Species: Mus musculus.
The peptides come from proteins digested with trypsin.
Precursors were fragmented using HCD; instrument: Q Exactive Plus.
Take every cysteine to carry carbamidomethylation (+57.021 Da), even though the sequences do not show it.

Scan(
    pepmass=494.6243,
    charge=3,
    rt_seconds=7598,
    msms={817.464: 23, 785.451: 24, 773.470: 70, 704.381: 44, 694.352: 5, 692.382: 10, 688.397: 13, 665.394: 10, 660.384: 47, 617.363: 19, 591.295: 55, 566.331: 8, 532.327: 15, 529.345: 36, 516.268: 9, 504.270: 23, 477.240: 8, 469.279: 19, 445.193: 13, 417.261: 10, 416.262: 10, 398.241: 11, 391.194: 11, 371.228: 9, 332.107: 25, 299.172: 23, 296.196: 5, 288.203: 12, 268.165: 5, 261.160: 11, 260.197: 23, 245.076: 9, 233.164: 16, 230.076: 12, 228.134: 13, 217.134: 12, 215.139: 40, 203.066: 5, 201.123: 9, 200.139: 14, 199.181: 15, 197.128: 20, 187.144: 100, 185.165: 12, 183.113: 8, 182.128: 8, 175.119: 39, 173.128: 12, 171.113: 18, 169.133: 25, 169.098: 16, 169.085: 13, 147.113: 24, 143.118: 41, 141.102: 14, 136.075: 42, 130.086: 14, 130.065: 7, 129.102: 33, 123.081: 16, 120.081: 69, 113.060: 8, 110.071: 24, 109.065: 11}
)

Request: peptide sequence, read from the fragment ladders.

The precursor sits at m/z 494.6243 with charge 3+, so the neutral mass is 1480.851 Da.

We read the y series from the C-terminus, starting from water plus a proton (19.018):
y1 147.113: +128.095 = K
y2 260.197: +113.084 = L/I
y4 504.270: +244.073 = a gap that may be D + E, or M(+15.99) + P (this step gives no order)
y5 591.295: +87.025 = S
y6 704.381: +113.086 = L/I
y7 817.464: +113.083 = L/I
From the last y ion up to MH+: 664.39 = an unassigned stretch

Reading the b ions from the N-terminus, with a proton (1.007) as the start:
b2 171.113: +170.106 = a gap that may be A + V, or G + L/I (this step gives no order)
b3 299.172: +128.059 = Q
b4 398.241: +99.069 = V
b5 469.279: +71.038 = A
b6 566.331: +97.052 = P
b7 665.394: +99.063 = V

Sequence with mass gaps: [170.106]QVAPVLLS[244.073]LK. Each L may be isoleucine.

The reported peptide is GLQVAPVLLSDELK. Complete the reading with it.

GL weighs 170.106, for the gap of 170.106.
DE weighs 244.070, for the gap of 244.073.
Whole peptide: calculated 1480.850 Da, measured 1480.851.

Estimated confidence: confident, 99%
Interpreted peaks: 147.113 y1 | 260.197 y2 | 504.270 y4 | 591.295 y5 | 704.381 y6 | 817.464 y7 | 171.113 b2 | 299.172 b3 | 398.241 b4 | 469.279 b5 | 566.331 b6 | 665.394 b7 | 129.102 y1-H2O | 130.086 y1-NH3 | 371.228 y3-H2O | 143.118 a2 | 268.165 VAP internal | 332.107 SDE internal | 445.193 LSDE internal